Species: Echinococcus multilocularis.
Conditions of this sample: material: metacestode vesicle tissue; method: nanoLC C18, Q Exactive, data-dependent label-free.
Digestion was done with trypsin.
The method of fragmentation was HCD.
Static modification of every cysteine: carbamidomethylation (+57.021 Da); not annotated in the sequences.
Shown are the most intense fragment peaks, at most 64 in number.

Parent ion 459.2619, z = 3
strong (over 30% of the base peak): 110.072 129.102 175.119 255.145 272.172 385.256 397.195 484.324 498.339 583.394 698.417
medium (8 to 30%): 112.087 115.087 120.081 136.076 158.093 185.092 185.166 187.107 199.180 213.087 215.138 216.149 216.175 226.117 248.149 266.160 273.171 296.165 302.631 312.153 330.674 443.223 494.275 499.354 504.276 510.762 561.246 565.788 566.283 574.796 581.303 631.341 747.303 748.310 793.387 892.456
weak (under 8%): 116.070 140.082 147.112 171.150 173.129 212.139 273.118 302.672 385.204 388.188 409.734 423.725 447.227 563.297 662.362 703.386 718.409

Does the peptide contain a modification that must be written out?
No modifications to list.

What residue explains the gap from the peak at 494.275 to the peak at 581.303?
The step is 87.028; serine (S) has residue mass 87.032 and matches it.

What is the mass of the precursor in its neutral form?
Take the m/z, subtract 1.00728, multiply what remains by 3, and you get 1374.764 Da.

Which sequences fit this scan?
HKIDSPDVVLPR
Probability: 98%

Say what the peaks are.
175.119 y1, 484.324 y4, 385.256 y3, 110.072 imm(H), 272.172 y2, 255.145 y2-17, 583.394 y5, 698.417 y6, 397.195 b7^2, 213.087 internal-PD, 793.387 b7, 158.093 y1-17, 266.160 b2, 581.303 b5, 312.153 internal-PDV, 494.275 b4, 185.092 internal-SP, 248.149 b2-18, 892.456 b8, 330.674 b6-18^2, 112.087 imm(R-17), 388.188 b7-18^2, 563.297 b5-18